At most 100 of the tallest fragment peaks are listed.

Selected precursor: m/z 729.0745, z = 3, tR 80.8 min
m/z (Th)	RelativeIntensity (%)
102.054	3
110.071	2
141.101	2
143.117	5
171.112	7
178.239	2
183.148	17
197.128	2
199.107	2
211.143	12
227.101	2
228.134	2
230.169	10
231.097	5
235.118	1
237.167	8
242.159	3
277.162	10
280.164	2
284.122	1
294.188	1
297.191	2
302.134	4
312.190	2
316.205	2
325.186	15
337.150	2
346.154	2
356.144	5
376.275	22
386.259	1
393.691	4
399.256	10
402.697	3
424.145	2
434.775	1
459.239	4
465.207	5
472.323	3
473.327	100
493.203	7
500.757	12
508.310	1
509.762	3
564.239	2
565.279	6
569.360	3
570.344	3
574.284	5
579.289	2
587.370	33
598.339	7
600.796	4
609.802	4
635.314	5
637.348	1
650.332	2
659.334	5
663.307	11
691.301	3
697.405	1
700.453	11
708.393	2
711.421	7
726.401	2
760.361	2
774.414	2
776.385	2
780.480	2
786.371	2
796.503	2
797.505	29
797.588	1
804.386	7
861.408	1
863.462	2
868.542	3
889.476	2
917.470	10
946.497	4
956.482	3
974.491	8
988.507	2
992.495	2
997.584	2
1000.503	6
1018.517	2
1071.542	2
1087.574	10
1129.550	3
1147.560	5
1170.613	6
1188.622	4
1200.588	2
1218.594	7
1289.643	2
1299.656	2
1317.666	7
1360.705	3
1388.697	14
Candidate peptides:
1. VAPEEHPTLLTEAPLNPK(tmt), firm, 99%
Molecular formula: C96[13C]4H162N23[15N]O30
Mass error: +1.1 ppm
Matched intensity: 72%
Bonds covered: 13 of 17
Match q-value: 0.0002
Peaks accounted for: y2 473.33; y3 587.37; y5 797.51; y1 376.28; int. PL-CO 183.15; int. PLN 325.19; b13 1388.70; int. PL 211.14; b6 663.31; y4 700.45; b10 1087.57; y5²⁺ 399.26; whole tag 230.17; y2²⁺ 237.17; b9 974.49; int. PEEH 493.20; b12 1317.67; b2 171.11; b11-H2O 1170.61; a2 143.12; int. TE 231.10; int. PEE 356.14; int. EHPT 465.21; a6 635.31; b12²⁺ 659.33; b11 1188.62; int. TEA 302.13; a9 946.50; y3-NH3 570.34; y3-H2O 569.36; imm. E 102.05; b9-H2O 956.48; a13 1360.71; y6 868.54; int. PEEHPT 691.30; y5-NH3 780.48; imm. H 110.07; b12-H2O 1299.66; b12-H2O²⁺ 650.33; b7 760.36; int. LN 228.13; int. PE 227.10; int. PTL 312.19; int. PT 199.11; y7 997.58; b8 861.41; int. HP 235.12; y3²⁺ 294.19; y6²⁺ 434.78; int. TEA-H2O 284.12

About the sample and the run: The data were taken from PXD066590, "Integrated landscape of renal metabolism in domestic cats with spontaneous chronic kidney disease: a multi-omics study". Material from Felis catus was analysed. Sample conditions: material: kidney cortex. Proteolysis: trypsin. The data come from Orbitrap Fusion Lumos.